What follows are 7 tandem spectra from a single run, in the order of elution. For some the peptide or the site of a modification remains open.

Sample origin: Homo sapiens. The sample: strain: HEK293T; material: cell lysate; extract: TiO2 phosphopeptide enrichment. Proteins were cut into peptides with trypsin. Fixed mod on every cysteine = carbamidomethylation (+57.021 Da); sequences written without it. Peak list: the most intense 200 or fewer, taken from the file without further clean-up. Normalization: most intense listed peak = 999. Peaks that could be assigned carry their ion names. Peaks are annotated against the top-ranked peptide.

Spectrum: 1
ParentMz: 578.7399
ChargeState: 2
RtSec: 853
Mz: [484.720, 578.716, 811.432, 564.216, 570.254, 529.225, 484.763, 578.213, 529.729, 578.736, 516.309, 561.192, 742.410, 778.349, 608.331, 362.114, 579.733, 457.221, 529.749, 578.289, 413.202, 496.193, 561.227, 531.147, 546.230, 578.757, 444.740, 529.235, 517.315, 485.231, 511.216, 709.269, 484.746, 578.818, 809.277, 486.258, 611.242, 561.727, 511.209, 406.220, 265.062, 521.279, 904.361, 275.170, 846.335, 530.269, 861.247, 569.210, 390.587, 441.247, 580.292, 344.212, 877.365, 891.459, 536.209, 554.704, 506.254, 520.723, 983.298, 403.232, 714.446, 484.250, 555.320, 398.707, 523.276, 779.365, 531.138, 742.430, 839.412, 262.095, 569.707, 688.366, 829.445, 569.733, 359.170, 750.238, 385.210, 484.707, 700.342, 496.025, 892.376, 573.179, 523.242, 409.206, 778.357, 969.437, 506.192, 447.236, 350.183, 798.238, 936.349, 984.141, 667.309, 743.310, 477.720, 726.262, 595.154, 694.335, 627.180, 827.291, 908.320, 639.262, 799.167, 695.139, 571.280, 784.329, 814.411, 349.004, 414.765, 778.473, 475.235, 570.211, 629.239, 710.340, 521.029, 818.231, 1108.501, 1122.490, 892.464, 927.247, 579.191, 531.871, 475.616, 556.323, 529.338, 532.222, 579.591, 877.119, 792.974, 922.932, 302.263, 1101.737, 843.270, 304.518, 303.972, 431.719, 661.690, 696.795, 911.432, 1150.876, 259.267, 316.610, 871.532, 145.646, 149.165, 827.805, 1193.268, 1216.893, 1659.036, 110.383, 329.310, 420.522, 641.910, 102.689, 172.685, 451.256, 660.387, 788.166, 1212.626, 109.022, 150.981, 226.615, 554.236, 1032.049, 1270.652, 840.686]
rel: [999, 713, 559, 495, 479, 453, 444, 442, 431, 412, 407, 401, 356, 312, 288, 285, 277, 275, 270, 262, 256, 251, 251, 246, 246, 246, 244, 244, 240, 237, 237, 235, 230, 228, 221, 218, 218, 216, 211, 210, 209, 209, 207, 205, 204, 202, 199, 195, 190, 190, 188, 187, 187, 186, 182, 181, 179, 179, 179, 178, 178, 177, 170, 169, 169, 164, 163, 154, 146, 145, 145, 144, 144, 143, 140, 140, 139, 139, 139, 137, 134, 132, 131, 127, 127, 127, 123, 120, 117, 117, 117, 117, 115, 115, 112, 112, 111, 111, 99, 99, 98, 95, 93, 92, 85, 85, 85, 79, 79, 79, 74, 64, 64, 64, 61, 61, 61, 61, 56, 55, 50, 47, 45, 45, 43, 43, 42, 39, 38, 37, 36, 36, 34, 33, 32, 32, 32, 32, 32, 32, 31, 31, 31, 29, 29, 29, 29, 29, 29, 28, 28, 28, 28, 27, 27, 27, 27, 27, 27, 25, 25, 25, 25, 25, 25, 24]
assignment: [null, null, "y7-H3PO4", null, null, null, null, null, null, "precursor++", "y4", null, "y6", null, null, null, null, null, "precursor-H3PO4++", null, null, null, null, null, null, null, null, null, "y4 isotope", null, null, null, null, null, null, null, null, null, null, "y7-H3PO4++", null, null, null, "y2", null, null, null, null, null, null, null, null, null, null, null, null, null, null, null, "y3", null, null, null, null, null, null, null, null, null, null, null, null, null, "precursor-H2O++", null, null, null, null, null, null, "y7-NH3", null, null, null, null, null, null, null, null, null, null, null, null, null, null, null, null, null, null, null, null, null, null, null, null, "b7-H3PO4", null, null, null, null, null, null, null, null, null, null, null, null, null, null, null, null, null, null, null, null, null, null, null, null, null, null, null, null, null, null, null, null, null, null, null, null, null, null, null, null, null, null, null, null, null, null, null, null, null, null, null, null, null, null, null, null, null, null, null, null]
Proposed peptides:
* SCS[+79.9663]PELQQK [about even, 60%]
* S[+79.9663]CSPELQQK [less likely, 30%]
The site of the modification is ambiguous.
Protein: Carbonyl reductase [NADPH] 1 (CBR1, P16152)
Residues: 149-157
Observed mass: 1155.465 Da

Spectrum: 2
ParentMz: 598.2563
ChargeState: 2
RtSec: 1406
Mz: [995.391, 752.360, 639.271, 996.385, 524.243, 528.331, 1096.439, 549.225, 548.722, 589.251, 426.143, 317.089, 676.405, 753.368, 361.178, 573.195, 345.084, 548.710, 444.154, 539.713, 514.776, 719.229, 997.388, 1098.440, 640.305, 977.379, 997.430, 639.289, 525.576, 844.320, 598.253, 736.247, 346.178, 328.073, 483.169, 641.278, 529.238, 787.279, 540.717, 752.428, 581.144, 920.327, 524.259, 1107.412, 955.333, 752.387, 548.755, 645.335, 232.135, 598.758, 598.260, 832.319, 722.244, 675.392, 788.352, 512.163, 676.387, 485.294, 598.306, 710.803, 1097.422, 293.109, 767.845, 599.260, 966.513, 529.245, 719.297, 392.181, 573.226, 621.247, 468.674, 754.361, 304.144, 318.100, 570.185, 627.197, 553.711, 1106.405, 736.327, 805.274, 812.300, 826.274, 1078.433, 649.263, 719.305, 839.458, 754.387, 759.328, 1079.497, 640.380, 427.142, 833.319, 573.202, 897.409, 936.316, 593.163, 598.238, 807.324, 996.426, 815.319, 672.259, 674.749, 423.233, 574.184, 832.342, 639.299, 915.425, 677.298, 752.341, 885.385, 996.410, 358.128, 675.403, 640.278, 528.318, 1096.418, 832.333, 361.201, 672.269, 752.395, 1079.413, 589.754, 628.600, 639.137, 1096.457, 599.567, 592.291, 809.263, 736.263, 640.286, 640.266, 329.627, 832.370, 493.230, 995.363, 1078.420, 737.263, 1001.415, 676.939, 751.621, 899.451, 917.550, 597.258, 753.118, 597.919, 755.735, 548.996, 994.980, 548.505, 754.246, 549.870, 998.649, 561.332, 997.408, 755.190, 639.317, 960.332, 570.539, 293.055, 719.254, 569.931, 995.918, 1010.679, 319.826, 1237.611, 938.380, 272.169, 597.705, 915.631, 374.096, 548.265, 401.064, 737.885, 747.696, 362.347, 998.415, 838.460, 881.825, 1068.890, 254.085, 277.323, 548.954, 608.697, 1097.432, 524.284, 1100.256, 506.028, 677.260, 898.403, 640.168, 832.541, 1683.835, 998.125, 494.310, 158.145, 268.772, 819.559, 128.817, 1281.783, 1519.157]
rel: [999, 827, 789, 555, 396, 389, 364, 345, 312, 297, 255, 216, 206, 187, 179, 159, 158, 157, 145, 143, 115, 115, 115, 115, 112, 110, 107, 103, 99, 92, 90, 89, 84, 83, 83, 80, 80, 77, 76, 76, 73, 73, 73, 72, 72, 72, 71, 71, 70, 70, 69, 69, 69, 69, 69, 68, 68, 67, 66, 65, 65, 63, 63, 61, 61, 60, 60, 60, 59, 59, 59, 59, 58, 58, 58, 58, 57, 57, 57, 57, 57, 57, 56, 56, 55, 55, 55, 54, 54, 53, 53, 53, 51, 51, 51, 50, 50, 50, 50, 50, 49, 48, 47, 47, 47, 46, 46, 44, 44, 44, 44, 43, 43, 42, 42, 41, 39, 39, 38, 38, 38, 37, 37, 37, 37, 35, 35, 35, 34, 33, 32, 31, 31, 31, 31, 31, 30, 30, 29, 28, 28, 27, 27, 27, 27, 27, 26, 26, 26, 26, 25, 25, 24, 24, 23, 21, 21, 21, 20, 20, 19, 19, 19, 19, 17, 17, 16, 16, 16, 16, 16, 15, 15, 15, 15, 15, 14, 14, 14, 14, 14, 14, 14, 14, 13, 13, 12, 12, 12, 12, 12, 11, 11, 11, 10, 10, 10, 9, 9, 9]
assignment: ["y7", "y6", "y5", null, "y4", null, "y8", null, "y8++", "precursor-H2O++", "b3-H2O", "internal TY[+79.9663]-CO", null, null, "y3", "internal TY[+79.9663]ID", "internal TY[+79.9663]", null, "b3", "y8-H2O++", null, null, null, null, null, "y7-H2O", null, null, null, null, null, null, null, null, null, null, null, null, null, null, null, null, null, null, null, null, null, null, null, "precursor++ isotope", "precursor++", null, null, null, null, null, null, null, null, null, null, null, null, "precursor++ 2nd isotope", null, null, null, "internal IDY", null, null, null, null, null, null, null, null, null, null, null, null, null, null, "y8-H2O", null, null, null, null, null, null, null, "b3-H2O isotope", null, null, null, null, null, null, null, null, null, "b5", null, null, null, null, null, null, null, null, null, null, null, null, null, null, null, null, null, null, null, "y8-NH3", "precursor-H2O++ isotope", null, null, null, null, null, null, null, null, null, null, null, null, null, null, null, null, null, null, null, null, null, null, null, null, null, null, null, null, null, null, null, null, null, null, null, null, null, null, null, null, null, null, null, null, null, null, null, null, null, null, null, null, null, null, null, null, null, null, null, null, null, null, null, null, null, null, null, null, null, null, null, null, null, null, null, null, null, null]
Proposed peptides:
* VTY[+79.9663]IDYEGR [almost certain, 99%]
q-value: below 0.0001
Protein: Cleavage and polyadenylation specificity factor subunit 2 (CPSF2, Q9P2I0)
Residues: 535-543
Observed mass: 1194.498 Da

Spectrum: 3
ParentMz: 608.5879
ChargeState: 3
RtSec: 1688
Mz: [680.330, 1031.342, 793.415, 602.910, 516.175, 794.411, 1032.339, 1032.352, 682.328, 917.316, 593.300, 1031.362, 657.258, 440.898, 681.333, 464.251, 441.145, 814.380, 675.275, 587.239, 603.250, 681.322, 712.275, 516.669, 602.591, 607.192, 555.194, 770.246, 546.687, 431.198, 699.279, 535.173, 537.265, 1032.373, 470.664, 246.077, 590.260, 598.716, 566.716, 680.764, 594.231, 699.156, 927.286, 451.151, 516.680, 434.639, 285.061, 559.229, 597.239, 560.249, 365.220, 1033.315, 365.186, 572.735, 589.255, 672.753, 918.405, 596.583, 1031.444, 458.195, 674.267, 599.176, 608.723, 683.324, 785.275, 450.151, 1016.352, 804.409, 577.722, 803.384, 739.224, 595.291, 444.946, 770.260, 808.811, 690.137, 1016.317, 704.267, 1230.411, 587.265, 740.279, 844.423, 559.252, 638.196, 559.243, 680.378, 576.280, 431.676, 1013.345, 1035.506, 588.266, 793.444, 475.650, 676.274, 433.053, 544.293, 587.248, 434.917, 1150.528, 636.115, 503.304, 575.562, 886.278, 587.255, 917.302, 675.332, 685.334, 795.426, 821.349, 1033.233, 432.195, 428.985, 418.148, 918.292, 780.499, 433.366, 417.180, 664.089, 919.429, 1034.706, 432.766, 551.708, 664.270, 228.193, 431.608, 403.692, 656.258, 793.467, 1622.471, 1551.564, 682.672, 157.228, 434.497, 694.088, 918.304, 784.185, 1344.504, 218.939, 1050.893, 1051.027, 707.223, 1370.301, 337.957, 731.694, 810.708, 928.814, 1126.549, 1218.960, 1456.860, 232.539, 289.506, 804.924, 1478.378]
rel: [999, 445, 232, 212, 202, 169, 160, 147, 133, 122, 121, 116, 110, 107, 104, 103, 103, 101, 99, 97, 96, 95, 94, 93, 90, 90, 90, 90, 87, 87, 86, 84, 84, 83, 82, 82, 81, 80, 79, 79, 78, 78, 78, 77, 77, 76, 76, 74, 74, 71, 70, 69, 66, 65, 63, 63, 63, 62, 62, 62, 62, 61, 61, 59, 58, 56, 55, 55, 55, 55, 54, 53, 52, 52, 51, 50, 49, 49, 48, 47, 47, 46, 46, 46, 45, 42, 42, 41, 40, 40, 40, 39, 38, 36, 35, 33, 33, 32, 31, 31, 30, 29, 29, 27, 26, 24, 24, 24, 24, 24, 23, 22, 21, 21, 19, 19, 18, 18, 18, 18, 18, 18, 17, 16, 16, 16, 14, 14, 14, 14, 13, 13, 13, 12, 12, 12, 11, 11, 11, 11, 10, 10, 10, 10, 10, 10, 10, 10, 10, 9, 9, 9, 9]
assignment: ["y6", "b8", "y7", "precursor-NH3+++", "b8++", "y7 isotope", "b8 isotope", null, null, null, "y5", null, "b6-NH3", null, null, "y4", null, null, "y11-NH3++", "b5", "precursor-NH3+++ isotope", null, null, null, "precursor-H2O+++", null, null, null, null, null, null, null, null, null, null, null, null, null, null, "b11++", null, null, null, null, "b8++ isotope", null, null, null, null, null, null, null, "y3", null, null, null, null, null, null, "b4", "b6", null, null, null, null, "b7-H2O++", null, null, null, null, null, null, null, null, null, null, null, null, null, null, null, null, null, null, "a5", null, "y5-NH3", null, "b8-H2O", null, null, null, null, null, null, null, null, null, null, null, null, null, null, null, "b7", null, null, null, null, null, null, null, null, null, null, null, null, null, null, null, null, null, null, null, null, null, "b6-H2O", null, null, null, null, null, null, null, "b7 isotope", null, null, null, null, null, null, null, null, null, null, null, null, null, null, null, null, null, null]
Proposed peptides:
* GREDESY[+79.9663]NISEVMSK [almost certain, 98%]
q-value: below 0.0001
Protein: Lymphoid-specific helicase (HELLS, Q9NRZ9)
Residues: 130-144
Observed mass: 1822.742 Da

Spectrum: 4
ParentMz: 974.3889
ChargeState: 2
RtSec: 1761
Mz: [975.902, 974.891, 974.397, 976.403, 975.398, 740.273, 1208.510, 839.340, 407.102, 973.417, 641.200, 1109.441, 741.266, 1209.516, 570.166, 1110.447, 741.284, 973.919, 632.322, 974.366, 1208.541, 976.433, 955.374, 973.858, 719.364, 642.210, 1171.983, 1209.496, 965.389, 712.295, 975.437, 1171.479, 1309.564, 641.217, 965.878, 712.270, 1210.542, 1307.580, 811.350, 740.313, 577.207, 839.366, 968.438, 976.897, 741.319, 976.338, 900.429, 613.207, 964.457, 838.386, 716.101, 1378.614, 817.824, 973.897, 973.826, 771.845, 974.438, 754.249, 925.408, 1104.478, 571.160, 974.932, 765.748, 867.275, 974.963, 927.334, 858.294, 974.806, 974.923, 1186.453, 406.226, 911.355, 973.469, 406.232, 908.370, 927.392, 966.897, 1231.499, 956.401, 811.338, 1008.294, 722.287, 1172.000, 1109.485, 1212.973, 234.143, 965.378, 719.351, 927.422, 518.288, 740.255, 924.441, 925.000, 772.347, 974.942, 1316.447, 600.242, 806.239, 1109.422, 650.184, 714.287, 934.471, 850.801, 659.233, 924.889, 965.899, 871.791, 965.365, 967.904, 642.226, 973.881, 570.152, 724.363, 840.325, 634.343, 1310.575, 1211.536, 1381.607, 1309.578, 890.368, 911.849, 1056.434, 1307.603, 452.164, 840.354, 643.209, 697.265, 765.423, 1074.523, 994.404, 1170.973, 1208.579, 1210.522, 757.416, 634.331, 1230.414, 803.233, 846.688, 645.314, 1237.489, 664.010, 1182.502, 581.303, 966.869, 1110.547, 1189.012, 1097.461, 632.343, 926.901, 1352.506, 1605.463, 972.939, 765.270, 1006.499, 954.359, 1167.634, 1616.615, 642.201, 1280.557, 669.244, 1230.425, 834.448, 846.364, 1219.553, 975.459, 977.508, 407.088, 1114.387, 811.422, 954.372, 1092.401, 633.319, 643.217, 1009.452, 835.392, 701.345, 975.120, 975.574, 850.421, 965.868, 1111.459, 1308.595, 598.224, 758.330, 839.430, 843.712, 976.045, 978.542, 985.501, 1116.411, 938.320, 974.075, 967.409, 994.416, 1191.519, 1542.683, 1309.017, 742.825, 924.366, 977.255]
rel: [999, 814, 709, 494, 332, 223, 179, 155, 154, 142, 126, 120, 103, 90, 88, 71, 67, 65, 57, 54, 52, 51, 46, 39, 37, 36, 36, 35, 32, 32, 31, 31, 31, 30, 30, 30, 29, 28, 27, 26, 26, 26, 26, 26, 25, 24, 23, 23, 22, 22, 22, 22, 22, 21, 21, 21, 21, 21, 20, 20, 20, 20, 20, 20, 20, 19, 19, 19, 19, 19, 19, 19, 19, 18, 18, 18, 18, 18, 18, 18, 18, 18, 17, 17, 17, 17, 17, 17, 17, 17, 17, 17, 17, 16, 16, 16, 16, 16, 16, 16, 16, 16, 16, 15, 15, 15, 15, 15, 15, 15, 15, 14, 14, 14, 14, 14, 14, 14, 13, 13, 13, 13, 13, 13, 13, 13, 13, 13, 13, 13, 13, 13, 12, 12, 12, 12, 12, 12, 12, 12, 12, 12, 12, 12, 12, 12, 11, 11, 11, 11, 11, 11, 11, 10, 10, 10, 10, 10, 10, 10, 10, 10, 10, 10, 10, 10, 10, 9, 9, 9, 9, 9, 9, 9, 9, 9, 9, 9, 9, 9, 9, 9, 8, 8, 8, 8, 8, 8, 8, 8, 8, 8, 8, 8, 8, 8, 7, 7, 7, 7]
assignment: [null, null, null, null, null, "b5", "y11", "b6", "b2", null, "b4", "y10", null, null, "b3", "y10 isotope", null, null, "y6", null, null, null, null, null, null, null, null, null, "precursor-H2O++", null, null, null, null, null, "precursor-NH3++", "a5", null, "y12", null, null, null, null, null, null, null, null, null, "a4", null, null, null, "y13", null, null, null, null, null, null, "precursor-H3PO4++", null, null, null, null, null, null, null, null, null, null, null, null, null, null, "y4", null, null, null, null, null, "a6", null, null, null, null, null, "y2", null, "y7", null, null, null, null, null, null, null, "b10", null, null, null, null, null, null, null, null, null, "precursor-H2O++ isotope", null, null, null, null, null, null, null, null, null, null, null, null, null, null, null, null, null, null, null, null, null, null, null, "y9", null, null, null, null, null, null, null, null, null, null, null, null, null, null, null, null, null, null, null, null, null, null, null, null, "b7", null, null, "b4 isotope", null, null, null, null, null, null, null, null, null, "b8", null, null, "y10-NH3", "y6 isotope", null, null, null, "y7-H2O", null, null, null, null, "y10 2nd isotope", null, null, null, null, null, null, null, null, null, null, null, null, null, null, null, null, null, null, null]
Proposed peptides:
* Y[+79.9663]YYAVVDCDSPETASK [about even, 60%]
* YY[+79.9663]YAVVDCDSPETASK [about even, 40%]
The site of the modification is ambiguous.
Protein: ESF1 homolog (ESF1, Q9H501)
Residues: 433-448
Observed mass: 1946.763 Da

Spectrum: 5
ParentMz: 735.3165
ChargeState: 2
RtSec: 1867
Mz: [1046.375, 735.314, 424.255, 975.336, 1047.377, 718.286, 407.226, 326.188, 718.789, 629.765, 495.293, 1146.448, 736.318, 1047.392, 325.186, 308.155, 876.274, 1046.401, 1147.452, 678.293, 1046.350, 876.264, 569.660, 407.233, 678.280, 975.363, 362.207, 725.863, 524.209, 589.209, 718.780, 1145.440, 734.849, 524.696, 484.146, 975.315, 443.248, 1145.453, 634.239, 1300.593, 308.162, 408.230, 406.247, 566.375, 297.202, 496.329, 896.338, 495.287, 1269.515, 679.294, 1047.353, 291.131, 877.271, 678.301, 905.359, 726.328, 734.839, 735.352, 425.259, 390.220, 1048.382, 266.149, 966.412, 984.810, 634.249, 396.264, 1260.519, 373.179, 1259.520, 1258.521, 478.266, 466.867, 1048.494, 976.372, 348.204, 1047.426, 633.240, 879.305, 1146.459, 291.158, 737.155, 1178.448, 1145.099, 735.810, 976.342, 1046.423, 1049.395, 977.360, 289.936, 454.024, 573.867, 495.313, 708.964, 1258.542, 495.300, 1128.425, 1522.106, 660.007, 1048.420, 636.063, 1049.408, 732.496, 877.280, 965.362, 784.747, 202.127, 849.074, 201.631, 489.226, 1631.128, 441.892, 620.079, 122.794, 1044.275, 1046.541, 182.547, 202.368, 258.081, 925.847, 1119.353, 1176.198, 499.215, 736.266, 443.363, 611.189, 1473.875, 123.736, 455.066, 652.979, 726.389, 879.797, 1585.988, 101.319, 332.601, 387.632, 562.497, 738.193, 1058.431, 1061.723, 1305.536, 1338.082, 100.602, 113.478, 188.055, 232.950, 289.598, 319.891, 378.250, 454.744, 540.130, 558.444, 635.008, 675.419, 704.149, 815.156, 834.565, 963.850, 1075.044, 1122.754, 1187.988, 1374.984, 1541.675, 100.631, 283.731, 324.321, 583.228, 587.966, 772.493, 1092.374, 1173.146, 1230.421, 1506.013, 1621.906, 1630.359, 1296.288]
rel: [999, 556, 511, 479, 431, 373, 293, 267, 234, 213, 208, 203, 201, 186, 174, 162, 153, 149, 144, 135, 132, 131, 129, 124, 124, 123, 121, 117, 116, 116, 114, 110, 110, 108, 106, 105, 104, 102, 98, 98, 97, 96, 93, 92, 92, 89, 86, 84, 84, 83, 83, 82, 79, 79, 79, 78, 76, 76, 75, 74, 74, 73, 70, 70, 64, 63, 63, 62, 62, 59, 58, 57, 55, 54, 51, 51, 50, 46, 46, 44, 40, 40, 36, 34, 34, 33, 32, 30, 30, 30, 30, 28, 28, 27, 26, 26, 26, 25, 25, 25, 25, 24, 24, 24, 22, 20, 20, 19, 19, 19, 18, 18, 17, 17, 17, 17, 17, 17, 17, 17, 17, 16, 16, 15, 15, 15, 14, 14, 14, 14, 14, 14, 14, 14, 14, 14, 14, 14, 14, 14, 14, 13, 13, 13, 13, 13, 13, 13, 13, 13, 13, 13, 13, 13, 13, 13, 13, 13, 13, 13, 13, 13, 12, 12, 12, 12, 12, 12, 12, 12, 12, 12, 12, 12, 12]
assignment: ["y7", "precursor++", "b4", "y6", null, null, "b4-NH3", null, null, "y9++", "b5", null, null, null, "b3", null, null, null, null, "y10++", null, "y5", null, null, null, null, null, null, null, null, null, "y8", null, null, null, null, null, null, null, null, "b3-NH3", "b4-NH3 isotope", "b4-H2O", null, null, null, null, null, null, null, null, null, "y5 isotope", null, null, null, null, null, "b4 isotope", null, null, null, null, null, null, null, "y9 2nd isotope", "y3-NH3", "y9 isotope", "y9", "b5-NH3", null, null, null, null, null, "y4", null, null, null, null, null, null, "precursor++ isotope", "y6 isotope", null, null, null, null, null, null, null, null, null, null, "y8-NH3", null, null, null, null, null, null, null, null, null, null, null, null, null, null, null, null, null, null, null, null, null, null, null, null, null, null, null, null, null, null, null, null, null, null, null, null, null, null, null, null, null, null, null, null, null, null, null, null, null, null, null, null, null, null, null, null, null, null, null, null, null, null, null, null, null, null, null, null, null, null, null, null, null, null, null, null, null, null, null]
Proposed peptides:
* NPLVAVY[+79.9663]Y[+79.9663]TNR [almost certain, 99%]
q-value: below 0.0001
Protein: E3 ubiquitin-protein ligase CHIP (STUB1, Q9UNE7)
Residues: 56-66
Observed mass: 1468.618 Da

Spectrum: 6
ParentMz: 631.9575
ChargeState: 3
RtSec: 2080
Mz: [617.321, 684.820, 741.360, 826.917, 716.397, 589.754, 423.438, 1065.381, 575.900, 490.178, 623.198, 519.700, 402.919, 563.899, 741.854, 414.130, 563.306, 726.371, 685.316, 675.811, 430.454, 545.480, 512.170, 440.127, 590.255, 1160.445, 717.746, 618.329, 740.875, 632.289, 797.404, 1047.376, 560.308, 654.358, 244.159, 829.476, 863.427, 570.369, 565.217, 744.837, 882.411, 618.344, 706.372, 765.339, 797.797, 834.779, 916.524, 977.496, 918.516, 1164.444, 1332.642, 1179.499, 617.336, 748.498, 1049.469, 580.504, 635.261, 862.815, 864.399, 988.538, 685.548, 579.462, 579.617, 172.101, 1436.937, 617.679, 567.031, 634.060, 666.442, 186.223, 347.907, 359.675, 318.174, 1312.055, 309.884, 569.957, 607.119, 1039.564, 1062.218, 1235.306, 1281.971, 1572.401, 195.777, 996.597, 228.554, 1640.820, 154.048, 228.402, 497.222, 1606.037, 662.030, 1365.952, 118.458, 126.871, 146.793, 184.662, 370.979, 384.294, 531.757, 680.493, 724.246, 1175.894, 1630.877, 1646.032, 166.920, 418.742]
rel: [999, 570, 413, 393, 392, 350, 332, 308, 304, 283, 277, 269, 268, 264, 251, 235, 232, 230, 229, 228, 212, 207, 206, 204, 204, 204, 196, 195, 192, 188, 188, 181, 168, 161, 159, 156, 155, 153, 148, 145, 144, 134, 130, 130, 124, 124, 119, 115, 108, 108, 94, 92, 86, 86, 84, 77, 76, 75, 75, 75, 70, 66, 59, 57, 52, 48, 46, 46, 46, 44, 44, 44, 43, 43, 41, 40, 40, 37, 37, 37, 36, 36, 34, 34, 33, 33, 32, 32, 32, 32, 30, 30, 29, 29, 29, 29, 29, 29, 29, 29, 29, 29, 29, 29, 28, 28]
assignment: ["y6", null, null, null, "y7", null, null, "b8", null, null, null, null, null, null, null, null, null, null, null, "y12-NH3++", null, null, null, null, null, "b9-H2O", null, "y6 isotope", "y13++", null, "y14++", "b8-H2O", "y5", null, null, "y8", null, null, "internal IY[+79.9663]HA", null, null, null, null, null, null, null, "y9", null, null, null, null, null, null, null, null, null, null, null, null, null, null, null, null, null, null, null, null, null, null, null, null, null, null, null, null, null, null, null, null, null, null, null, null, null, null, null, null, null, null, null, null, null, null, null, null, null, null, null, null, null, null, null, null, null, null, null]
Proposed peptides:
* Y[+79.9663]GLIY[+79.9663]HASLVGQTSPK [highly likely, 90%]
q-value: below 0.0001
Protein: Nucleolar protein 58 (NOP58, Q9Y2X3)
Residues: 338-353
Observed mass: 1892.851 Da

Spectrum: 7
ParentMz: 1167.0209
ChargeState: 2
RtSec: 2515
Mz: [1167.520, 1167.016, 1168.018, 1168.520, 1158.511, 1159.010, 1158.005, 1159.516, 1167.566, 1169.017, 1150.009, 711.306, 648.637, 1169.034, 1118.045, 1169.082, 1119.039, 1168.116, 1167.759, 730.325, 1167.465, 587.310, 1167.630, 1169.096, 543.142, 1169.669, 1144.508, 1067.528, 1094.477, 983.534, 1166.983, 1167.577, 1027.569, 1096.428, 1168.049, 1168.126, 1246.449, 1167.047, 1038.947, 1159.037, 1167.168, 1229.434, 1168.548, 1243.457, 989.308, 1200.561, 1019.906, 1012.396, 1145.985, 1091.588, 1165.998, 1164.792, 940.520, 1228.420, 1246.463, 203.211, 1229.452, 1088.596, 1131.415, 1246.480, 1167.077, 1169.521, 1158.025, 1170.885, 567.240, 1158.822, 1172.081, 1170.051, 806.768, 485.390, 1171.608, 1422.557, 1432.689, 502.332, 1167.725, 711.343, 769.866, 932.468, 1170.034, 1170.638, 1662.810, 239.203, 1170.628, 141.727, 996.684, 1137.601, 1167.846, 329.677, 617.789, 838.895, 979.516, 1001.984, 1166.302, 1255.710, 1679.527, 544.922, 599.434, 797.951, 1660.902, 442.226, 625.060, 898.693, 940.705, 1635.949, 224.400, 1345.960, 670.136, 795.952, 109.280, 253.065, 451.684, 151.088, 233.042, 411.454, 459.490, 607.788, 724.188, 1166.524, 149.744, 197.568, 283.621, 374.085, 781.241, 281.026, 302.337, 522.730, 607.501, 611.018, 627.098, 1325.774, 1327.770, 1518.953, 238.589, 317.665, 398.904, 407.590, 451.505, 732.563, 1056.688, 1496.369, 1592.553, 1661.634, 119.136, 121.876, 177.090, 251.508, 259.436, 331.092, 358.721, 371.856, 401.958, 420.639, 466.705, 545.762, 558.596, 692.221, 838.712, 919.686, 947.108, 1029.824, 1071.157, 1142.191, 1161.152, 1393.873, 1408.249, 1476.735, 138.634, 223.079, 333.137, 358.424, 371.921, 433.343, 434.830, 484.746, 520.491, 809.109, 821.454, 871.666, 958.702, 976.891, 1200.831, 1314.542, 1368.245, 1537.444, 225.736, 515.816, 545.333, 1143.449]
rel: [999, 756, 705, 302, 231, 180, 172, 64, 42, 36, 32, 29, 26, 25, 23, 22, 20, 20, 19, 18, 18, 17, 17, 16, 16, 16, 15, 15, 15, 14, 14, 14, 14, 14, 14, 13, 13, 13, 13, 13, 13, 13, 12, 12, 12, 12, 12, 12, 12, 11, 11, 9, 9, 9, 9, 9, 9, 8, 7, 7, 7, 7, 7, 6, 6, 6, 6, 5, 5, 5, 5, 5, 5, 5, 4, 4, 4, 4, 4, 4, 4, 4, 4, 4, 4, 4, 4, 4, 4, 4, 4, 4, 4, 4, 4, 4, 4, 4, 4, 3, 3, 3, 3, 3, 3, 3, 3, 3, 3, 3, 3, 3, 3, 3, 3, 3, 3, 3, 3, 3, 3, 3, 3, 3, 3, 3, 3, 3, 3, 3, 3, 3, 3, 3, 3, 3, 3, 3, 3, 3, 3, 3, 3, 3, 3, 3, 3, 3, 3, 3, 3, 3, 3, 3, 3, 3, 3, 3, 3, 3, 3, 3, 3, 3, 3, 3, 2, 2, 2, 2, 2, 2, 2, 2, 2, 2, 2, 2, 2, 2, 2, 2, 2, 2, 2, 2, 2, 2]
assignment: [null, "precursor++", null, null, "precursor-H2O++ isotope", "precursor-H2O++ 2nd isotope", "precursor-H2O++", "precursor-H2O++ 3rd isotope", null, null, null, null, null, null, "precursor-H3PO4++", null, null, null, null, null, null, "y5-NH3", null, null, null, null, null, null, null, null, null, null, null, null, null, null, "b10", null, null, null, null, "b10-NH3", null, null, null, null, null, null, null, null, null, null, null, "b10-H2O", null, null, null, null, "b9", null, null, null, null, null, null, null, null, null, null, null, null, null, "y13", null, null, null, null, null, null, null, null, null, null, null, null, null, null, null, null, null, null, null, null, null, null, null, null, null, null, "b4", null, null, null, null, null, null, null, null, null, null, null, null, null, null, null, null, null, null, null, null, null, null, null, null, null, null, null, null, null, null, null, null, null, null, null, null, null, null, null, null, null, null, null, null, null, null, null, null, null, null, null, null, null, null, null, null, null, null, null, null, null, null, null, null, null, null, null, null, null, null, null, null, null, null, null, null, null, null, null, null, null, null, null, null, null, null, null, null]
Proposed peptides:
* EKPSY[+79.9663]DTETDPSEGLMNVLK [about even, 60%]
* something else [about even, 40%]
Observed mass: 2332.027 Da